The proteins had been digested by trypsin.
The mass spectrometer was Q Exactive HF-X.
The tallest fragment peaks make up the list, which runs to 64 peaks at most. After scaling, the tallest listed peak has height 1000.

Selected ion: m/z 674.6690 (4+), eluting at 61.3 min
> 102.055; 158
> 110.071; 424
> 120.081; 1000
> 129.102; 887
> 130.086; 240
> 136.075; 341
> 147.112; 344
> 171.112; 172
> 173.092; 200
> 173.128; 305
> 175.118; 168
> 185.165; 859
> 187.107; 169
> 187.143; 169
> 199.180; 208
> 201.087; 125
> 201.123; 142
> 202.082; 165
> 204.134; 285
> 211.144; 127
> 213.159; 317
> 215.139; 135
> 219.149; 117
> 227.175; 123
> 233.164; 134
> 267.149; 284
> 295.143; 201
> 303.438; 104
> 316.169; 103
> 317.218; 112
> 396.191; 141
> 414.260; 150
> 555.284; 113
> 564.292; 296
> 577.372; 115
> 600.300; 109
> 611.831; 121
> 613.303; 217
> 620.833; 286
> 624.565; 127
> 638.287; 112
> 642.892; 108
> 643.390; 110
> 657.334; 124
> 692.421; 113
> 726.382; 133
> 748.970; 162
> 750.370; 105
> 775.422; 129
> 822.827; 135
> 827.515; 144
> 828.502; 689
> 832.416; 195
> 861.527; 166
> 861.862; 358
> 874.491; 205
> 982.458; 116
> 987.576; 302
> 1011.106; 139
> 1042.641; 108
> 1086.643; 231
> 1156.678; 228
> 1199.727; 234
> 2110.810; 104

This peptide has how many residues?
23 amino acid residues.

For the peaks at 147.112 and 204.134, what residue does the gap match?
The distance between the peaks is 57.022, which fits the residue mass of glycine (G), 57.021.

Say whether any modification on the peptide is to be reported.
No, there is none to report.

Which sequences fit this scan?
IVFNRPFLVLIVKNSKHILFLGK (confident, 99%)

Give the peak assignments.
147.112  y1
204.134  y2
317.218  y3
577.372  y5
827.515  y7
414.260  y7²⁺
1042.641  y9
1156.678  y10
642.892  y11²⁺
692.421  y12²⁺
748.970  y13²⁺
828.502  y21³⁺
861.527  y22³⁺
213.159  b2
874.491  b7
987.576  b8
1086.643  b9
1199.727  b10
129.102  y1-H2O
130.086  y1-NH3
187.107  y2-NH3
185.165  a2
171.112  int. LG
199.180  int. LI-CO
202.082  int. NS
227.175  int. LI
110.071  H immonium
120.081  F immonium
643.390  y11²⁺+i
861.862  y22³⁺+i